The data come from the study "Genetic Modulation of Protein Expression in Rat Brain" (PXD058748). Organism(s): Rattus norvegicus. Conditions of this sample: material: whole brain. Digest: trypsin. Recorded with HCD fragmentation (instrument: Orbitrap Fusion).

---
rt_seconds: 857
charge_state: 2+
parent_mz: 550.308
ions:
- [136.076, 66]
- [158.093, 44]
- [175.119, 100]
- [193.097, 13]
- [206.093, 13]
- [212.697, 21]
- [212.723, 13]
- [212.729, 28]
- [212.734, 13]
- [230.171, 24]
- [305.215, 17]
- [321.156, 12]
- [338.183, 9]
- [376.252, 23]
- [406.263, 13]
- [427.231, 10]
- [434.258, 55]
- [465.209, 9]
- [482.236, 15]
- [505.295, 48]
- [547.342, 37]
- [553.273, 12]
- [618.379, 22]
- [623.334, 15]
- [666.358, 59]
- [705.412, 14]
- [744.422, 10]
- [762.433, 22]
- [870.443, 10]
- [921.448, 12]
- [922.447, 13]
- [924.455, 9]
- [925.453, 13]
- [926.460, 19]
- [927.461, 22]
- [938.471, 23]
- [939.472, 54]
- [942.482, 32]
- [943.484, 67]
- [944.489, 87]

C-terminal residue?
That is arginine (R).

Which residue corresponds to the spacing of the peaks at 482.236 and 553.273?
The gap equals 71.037 and corresponds to alanine (A), which has a residue mass of 71.037.

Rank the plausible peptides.
[+304.2071]-ELASGYR - near certain

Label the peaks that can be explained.
y1 (175.119), immonium Y (136.076), y6 (666.358), b1 (434.258), y1-NH3 (158.093), b2 (547.342), b5 (762.433), b3 (618.379), whole tag (305.215), y4 (482.236), b4 (705.412), a1 (406.263), y5 (553.273), y2-NH3 (321.156), b5-H2O (744.422), y2 (338.183), y4-NH3 (465.209)

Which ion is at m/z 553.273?
m/z 553.273 is assigned as y5, that is, the last 5 residues (ASGYR), charge 1+.